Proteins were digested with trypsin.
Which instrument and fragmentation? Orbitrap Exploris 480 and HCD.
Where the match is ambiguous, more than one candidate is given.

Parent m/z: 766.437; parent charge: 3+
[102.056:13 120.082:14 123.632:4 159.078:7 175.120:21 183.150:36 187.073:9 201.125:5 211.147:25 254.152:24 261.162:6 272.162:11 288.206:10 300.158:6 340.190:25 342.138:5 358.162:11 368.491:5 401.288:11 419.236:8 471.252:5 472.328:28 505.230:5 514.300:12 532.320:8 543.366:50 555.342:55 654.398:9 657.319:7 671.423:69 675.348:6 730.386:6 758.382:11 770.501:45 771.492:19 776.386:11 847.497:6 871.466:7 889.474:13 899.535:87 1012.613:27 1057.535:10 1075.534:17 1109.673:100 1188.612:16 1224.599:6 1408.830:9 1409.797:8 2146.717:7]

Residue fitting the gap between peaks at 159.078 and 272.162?
Delta = 113.084; match: leucine or isoleucine (L/I) (residue mass 113.084).

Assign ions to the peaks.
175.120 -> y1; 288.206 -> y2; 401.288 -> y3; 472.328 -> y4; 543.366 -> y5; 671.423 -> y6; 770.501 -> y7; 899.535 -> y8; 1012.613 -> y9; 1109.673 -> y10; 555.342 -> y10^2; 1408.830 -> y13; 159.078 -> b2; 272.162 -> b3; 419.236 -> b4; 532.320 -> b5; 776.386 -> b7; 889.474 -> b8; 1075.534 -> b10; 1188.612 -> b11; 654.398 -> y6-NH3; 254.152 -> b3-H2O; 514.300 -> b5-H2O; 758.382 -> b7-H2O; 871.466 -> b8-H2O; 1057.535 -> b10-H2O; 183.150 -> int(LP-CO); 187.073 -> int(GE); 211.147 -> int(LP); 261.162 -> int(LF); 300.158 -> int(EIG); 340.190 -> int(ELP); 358.162 -> int(LDE); 471.252 -> int(LDEI); 505.230 -> int(FLDE); 102.056 -> imm. E; 120.082 -> imm. F

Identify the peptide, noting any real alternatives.
- GTLFLDEIGELPIEVQAALLR (confidence 0.99)

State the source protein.
Sigma-54-dependent Fis family transcriptional regulator (C3Y92_00605, A0A4P6HFU7, Solidesulfovibrio carbinolicus), residues 238 to 258.

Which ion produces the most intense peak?
Ion y10 is the peak at m/z 1109.673: the last 10 residues (PIEVQAALLR), charge 1+.

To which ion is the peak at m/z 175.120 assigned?
The peak at m/z 175.120 is assigned to y1, which represents the last residue (R), charge 1+.